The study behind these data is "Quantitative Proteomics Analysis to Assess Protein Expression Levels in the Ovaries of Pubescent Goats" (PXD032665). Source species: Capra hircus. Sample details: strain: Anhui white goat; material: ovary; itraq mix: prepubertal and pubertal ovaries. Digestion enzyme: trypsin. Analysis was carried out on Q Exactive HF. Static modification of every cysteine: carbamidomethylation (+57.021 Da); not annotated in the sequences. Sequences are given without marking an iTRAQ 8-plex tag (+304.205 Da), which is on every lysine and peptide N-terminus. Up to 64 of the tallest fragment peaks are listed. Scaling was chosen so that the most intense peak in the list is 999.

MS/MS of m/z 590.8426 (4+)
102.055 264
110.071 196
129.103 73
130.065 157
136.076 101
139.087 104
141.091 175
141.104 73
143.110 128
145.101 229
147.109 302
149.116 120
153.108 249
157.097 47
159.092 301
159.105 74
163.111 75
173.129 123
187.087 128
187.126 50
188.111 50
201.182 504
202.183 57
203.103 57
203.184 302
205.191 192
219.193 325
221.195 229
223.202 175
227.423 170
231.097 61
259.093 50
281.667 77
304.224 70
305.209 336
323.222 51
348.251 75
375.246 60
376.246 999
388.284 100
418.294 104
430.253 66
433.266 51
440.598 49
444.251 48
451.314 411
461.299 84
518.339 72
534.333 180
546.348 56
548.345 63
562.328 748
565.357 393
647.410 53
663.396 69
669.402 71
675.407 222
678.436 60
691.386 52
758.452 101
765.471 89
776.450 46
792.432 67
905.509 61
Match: AWLTEKEESLNK
Match probability: 99%
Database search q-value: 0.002 | Neutral mass: 2359.341 Da | Residues the ladder does not order: none
Ions assigned: 451.31 is y(1)+; 565.36 is y(2)+; 678.44 is y(3)+; 765.47 is y(4)+; 376.25 is b(1)+; 562.33 is b(2)+; 675.41 is b(3)+; 776.45 is b(4)+; 905.51 is b(5)+; 669.40 is b(6)++; 758.45 is b(4)-H2O+; 348.25 is a(1)+; 534.33 is a(2)+; 647.41 is a(3)+; 663.40 is int(TEK); 691.39 is int(EKE); 792.43 is int(TEKE); 102.06 is imm E; 159.09 is imm W; 305.21 is intact tag